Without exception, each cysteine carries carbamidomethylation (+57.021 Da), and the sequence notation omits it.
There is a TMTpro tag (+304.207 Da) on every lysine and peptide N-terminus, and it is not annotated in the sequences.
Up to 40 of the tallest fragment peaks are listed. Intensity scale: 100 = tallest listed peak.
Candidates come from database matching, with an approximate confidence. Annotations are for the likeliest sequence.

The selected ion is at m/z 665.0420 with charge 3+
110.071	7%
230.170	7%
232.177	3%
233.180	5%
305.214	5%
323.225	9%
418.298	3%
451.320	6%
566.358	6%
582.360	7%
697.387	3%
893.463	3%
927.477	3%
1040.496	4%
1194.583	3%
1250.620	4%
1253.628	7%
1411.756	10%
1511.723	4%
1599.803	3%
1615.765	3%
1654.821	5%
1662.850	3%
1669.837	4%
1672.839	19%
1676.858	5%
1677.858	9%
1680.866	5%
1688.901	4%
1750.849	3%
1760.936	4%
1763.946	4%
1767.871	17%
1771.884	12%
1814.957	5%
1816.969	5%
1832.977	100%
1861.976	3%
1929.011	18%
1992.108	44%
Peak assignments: y1 = 451.320, y2 = 582.360, y3 = 697.387, y5 = 927.477, b7 = 1411.756, intact tag = 305.214
Suggested sequence: AEEKTEDMK
Chance of being right: 0.90
Lower-ranked matches: none
Calculated mass: 1992.1019 Da; Intensity explained: 9%; Bond coverage: 4 of 8; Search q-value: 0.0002; Protein match: Syntaxin binding protein 6 (Stxbp6, A0A8I5ZLL4); Observed mass: 1992.104 Da

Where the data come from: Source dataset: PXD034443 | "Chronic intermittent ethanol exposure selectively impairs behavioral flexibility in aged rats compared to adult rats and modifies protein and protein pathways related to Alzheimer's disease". The sample material stems from Rattus norvegicus. The sample: material: hippocampus; time: aged (70 weeks old at start); tmt mix: ethanol gavage and water gavage rats; fraction: 20. Digestion of the proteins employed trypsin. Mass spectrometer used: Q Exactive HF.